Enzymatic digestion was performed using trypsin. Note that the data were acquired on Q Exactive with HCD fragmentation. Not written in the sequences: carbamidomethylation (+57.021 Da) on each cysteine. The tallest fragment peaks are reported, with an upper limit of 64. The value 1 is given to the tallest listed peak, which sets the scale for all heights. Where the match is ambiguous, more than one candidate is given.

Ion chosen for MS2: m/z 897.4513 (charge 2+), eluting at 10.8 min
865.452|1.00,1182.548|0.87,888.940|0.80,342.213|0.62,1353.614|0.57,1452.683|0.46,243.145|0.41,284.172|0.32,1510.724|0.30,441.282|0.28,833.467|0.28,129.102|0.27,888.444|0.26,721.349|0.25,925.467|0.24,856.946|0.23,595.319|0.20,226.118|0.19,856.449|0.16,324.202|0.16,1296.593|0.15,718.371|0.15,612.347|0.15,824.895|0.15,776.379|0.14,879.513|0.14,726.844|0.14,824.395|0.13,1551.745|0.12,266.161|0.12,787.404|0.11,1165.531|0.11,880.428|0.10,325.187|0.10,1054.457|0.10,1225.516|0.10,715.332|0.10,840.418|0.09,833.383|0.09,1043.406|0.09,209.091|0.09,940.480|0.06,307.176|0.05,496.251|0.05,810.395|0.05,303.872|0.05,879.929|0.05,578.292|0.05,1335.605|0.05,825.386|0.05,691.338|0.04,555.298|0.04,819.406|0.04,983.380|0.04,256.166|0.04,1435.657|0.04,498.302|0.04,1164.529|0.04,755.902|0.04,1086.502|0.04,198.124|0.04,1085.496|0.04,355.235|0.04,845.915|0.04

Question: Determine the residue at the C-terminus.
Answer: Lysine (K)

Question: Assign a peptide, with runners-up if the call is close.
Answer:
* NKVVGNPCPICRDHK | 0.99

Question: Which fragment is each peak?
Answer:
y2 284.172
y4 555.298
y5 715.332
y7 925.467
y8 1085.496
y9 1182.548
y10 1296.593
y11 1353.614
y12 1452.683
y12²⁺ 726.844
y13 1551.745
y13²⁺ 776.379
y14²⁺ 840.418
b2 243.145
b3 342.213
b4 441.282
b5 498.302
b6 612.347
b13 1510.724
b14²⁺ 824.395
y1-H2O 129.102
y2-H2O 266.161
y9-H2O 1164.529
y9-NH3 1165.531
y11-H2O 1335.605
y12-NH3 1435.657
b2-NH3 226.118
b3-H2O 324.202
b3-NH3 325.187
b6-NH3 595.319
p-H2O²⁺ 888.444
p-NH3²⁺ 888.940
VVG internal 256.166
b14²⁺ M+1 824.895
y8 M+1 1086.502

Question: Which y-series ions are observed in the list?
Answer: y2, y4, y5, y7, y8, y9, y10, y11, y12, y13 and y14.

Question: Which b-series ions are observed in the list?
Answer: b2, b3, b4, b5, b6, b13 and b14.